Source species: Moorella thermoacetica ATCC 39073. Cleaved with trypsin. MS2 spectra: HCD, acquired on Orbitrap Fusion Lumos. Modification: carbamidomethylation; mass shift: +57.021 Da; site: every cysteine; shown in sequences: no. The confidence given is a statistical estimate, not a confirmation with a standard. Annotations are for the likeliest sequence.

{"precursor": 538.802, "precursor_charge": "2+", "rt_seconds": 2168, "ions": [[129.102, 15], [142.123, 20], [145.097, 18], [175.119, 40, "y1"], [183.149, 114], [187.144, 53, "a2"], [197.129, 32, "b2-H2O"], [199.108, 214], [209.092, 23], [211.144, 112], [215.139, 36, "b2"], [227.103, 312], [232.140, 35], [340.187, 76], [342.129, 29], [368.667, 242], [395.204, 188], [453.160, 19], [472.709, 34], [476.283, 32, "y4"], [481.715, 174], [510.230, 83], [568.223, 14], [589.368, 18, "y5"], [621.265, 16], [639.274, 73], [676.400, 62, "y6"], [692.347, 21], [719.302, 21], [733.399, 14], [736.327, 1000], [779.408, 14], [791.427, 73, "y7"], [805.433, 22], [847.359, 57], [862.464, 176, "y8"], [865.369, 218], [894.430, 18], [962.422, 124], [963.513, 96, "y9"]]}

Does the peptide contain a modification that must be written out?
Modifications to report: none.

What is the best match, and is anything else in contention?
ITADSITTVR - 99%
Likely co-fragmented peptide: LPEPEDYGR, 2+, precursor 538.26. Ions: b2 211.14, y2 232.14, b3 340.19, y3 395.20, y4 510.23, y5 639.27, y6 736.33, y7 865.37, y8 962.42